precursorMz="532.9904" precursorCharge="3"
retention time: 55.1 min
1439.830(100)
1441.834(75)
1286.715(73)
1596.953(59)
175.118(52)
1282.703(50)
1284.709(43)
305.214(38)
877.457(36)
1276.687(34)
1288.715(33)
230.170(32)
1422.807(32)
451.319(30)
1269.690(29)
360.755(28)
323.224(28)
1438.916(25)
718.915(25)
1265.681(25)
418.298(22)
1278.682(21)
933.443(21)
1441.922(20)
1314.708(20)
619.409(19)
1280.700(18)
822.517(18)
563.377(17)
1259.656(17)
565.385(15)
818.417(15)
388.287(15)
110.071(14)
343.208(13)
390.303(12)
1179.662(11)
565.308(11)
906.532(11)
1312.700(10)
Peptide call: (tmtpro)-LNTEDIK(tmtpro)R 90%
Mass error: +0.1 ppm
Bond coverage: 3 of 7
Protein's organism: Mus musculus
Order not shown by the fragments: N2-D5, I6-K7
Fragment assignments: p 1596.95; y1 175.12; intact tag 305.21; b5 877.46; y3^2+ 360.76; b1 418.30; a1 390.30; y7 1179.66

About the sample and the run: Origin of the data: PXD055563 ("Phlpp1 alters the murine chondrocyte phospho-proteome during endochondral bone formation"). The sample analysed here came from Mus musculus. Experimental condition: material: chondrocytes; extract: total protein (unenriched); fraction: 07. Protein cleavage by trypsin. MS used: Orbitrap Fusion Lumos.